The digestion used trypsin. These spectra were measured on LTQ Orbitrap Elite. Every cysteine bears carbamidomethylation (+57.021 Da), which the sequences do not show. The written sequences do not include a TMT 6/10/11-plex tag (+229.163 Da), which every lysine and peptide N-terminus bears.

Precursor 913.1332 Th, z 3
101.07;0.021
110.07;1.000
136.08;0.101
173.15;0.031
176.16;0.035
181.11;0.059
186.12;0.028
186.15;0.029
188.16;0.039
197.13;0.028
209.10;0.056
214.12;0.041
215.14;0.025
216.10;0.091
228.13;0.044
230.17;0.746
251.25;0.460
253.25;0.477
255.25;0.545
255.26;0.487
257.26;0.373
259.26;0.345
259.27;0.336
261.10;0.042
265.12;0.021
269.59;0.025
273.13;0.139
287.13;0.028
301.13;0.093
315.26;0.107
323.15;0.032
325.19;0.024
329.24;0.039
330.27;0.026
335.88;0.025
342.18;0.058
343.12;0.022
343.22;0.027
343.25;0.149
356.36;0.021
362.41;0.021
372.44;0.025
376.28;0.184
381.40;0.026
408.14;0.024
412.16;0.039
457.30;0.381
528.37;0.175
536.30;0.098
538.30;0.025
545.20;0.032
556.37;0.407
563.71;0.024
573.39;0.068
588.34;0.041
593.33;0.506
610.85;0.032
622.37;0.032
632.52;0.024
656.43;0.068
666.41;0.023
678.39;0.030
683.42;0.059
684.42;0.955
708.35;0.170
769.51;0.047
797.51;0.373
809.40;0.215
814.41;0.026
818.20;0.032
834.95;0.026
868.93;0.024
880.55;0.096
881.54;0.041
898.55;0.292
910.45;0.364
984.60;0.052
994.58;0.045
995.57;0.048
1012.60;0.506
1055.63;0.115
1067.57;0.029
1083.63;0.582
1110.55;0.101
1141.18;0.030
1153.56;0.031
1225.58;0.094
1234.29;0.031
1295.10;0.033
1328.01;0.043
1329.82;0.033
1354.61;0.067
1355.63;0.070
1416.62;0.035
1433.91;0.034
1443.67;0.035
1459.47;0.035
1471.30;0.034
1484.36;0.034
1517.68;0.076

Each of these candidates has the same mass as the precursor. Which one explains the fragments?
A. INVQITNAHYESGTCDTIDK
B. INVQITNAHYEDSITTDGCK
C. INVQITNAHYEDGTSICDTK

Answer B: INVQITNAHYEDSITTDGCK.

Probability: 0.99
Peak labels: {"y1+": 376.28, "y2+": 536.30, "y3+": 593.33, "y4+": 708.35, "y5+": 809.40, "y6+": 910.45, "y9+": 1225.58, "b1+": 343.25, "b2+": 457.30, "b3+": 556.37, "b4+": 684.42, "b5+": 797.51, "b6+": 898.55, "b7+": 1012.60, "b8+": 1083.63, "b9++": 610.85, "b12++": 814.41, "b4-H2O+": 666.41, "b6-H2O+": 880.55, "b7-H2O+": 994.58, "b7-NH3+": 995.57, "a1+": 315.26, "a3+": 528.37, "a4+": 656.43, "a5+": 769.51, "a7+": 984.60, "int. AH-CO": 181.11, "int. NV-CO": 186.12, "int. IT-H2O": 197.13, "int. AH": 209.10, "int. NV": 214.12, "int. IT": 215.14, "int. TN": 216.10, "int. VQ": 228.13, "int. HY-CO": 273.13, "int. TNA": 287.13, "int. HY": 301.13, "int. NAH": 323.15, "int. NVQ": 342.18, "int. YED": 408.14, "int. HYED": 545.20, "imm Q": 101.07, "imm H": 110.07, "imm Y": 136.08, "whole tag": 230.17}